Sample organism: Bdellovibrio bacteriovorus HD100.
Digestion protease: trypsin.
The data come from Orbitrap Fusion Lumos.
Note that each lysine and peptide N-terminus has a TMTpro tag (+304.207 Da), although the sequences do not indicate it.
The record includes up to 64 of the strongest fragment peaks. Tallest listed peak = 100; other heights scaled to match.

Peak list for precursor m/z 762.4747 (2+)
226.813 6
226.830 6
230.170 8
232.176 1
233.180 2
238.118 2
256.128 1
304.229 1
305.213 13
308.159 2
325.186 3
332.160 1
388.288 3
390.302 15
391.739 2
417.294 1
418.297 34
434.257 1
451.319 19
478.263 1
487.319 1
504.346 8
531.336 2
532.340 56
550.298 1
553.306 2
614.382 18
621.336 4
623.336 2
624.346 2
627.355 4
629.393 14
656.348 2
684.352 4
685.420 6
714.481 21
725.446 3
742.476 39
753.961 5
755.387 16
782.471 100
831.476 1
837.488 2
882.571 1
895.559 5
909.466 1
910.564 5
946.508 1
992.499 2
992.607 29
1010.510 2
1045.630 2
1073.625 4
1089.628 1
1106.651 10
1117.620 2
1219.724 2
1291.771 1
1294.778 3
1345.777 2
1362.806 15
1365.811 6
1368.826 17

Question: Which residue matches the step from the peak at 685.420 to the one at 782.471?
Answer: Gap: 97.051 | Match: proline (P) | Residue mass: 97.053

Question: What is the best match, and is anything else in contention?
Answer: LNPLPAYK
Conf.: 99%
Could also be: -

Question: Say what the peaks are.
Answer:
451.319	y1 +K
614.382	y2 +Y
685.420	y3 +A
782.471	y4 +P
391.739	y4++
895.559	y5 +L
992.607	y6 +P
1106.651	y7 +N
418.297	b1 +L
532.340	b2 +N
629.393	b3 +P
742.476	b4 +L
910.564	b6 +PA
1073.625	b7 +Y
1089.628	y7-NH3
725.446	b4-NH3
390.302	a1
504.346	a2
714.481	a4
882.571	a6
1045.630	a7
753.961	precursor-NH3++
325.186	internal-NPL
332.160	internal-PAY
305.213	intact tag

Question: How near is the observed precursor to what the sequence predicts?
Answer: The m/z calculates to 762.4757, so the error is -1.3 ppm.

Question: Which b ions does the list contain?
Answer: b1, b2, b3, b4, b6 and b7.